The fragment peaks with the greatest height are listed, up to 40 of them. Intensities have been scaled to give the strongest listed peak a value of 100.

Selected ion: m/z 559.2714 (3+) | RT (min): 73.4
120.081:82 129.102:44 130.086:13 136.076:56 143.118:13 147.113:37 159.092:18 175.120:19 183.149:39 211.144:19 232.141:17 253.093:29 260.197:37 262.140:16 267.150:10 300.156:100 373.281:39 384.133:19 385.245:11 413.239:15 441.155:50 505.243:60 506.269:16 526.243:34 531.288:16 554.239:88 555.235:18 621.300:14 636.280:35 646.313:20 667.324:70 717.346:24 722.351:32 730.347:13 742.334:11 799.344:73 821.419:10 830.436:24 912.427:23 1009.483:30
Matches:
- DHMGIIPLYMGWDK: 0.99
PTMs: none; Elemental formula: C77H114N18O20S2; Calculated monoisotopic mass: 1674.7898 Da; Precursor mass error: +1.5 ppm; Cleavages seen: 11 of 13; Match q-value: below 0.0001; Precursor neutral mass: 1674.792 Da; Residues the ladder does not order: D1-H2, G11-W12
Fragment annotation: 554.239 b5 | 799.344 y6 | 667.324 b6 | 505.243 y4 | 136.076 imm(Y) | 441.155 b4 | 129.102 y1-H2O | 183.149 int(IP-CO) | 147.113 y1 | 636.280 y5 | 526.243 a5 | 1009.483 y8 | 253.093 b2 | 912.427 y7 | 384.133 b3 | 211.144 int(IP) | 159.092 imm(W) | 262.140 y2 | 130.086 y1-NH3

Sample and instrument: Origin (species): Maribacter sp. MAR_2009_72. Sample conditions: strain: MAR_2009_72 (DSM 29384); material: cells; medium: HaHa_100V with 0.3 g/L casamino acids; treatment: galactose; dose: 2 g/L; time: harvest at OD600 0.25. The proteins were cleaved with trypsin. Instrument = Q Exactive HF; fragmentation = HCD.